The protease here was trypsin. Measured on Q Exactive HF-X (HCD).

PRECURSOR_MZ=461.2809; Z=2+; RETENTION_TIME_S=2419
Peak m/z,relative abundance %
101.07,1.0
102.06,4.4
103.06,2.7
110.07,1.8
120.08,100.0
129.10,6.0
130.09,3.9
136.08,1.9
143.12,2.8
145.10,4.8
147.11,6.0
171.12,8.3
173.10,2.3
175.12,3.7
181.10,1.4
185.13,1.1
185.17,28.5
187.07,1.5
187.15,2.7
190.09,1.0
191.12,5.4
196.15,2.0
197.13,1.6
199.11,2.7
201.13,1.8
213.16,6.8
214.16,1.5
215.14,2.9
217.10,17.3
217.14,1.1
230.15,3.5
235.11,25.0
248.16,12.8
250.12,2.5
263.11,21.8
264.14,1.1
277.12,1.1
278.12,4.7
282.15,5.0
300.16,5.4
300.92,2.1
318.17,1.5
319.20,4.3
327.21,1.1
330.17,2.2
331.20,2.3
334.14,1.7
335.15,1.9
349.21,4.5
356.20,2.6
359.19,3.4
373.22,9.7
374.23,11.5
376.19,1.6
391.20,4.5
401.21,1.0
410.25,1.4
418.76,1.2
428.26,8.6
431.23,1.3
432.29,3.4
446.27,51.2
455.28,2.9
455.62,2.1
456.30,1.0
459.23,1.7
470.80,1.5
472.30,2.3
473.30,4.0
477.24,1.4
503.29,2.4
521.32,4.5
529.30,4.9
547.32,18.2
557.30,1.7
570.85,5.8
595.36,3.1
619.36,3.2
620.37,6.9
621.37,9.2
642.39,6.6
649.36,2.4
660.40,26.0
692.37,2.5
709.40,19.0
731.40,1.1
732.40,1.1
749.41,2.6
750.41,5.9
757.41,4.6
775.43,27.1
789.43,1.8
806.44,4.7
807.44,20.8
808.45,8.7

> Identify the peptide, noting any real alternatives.
LVNYLATK - confident, 98%

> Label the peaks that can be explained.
[(129.10, "y1-H2O"), (130.09, "y1-NH3"), (136.08, "immonium Y"), (147.11, "y1"), (185.17, "a2"), (213.16, "b2"), (230.15, "y2-H2O"), (248.16, "y2"), (319.20, "y3"), (327.21, "b3"), (391.20, "internal NYL"), (432.29, "y4"), (595.36, "y5"), (692.37, "y6-NH3"), (709.40, "y6")]
Probably co-isolated: LGEFVPTR, 2+, precursor 459.76. Ions: b2 171.12, y1 175.12, b3 300.16, y3 373.22, y4 472.30, y5 619.36